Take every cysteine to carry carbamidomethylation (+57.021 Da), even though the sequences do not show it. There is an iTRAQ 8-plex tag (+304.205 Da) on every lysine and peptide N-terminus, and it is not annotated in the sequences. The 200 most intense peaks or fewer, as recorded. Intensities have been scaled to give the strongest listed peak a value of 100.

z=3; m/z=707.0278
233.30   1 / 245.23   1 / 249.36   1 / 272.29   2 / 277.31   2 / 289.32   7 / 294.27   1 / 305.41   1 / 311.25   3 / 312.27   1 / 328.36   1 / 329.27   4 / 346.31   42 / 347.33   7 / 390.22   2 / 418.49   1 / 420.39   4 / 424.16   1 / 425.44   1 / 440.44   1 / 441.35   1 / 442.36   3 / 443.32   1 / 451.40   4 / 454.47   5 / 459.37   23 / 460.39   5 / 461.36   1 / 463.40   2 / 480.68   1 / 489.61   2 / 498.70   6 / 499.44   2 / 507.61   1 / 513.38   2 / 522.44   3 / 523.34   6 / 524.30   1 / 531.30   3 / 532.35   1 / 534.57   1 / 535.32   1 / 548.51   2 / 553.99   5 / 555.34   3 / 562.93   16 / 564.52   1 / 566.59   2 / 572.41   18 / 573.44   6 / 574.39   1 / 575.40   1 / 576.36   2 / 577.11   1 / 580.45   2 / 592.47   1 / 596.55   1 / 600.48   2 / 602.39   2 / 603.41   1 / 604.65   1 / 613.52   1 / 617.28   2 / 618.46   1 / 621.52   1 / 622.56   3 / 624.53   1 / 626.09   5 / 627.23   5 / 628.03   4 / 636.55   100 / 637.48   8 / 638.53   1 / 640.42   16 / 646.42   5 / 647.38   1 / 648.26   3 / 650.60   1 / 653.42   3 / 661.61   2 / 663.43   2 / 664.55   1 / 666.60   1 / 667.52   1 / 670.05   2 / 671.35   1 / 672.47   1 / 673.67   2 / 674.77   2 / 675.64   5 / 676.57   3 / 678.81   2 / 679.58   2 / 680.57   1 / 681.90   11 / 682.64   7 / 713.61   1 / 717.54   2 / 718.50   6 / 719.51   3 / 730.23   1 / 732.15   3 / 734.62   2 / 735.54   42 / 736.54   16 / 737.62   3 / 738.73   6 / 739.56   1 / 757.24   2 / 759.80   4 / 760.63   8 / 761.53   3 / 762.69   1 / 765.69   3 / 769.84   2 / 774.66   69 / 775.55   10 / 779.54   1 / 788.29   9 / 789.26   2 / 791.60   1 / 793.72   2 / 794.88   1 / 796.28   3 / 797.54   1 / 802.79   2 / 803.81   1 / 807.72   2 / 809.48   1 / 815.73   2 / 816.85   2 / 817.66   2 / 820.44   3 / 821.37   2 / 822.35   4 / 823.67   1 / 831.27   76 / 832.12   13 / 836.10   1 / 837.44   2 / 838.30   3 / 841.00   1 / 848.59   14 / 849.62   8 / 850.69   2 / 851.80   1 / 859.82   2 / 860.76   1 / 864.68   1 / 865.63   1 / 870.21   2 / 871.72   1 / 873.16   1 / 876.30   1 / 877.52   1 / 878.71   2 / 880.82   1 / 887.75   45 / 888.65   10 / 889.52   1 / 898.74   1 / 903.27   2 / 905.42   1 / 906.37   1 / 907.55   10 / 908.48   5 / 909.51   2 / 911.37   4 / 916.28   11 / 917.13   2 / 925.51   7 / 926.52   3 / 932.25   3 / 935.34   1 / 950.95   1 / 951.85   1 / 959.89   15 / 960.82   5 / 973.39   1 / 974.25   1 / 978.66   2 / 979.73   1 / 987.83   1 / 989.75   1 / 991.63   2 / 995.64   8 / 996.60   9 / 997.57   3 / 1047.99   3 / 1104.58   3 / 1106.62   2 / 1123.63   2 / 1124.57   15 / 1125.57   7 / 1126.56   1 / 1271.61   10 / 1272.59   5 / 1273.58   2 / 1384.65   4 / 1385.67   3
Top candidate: W[Dioxidation]GTDEAQFIYILGNR
Estimated confidence: highly likely, 85%
Mass error: -3.4 ppm | Matched intensity: 57% | Neutral mass: 2118.062 Da | Residues whose order the peaks leave open: G2-E5, N14-R15
Ion assignments: b8++ at 636.55, b11++ at 831.27, b10++ at 774.66, b12++ at 887.75, y3+ at 346.31, y6+ at 735.54, y4+ at 459.37, y5+ at 572.41, y6+ iso1 at 736.54, b7+ at 1124.57, y7+ at 848.59, b13++ at 916.28, b8+ at 1271.61, b6+ at 996.60, y8+ at 995.64, y7+ iso1 at 849.62, b7+ iso1 at 1125.57, b5+ at 925.51, y2+ at 289.32, y5+ iso1 at 573.44, b1+ at 523.34, y6-NH3+ at 718.50, b8+ iso1 at 1272.59, y4+ iso1 at 460.39, b9+ at 1384.65, y3-NH3+ at 329.27, b9+ iso1 at 1385.67, b5+ iso1 at 926.52, y6-NH3+ iso1 at 719.51, y4-NH3+ at 442.36, b6+ iso1 at 997.57, y9+ at 1123.63, b1+ iso1 at 524.30

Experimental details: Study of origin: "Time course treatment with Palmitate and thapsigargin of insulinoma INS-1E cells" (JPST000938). The sample comes from Rattus rattus. Rat INS-1E insulinoma cells were treated with palmitate or thapsigargin over a time course (0, 4, 16, 24 h) in biological duplicate, each set labelled with iTRAQ 8-plex. The study maps the beta-cell proteome response to lipotoxicity and ER stress. The sample: material: INS-1E insulinoma cells; strain: INS-1E. Proteins were subjected to digestion with trypsin. The instrument in this experiment was LTQ Orbitrap Velos; ions were fragmented by CID. Expect fragment mass errors of up to 0.5 m/z.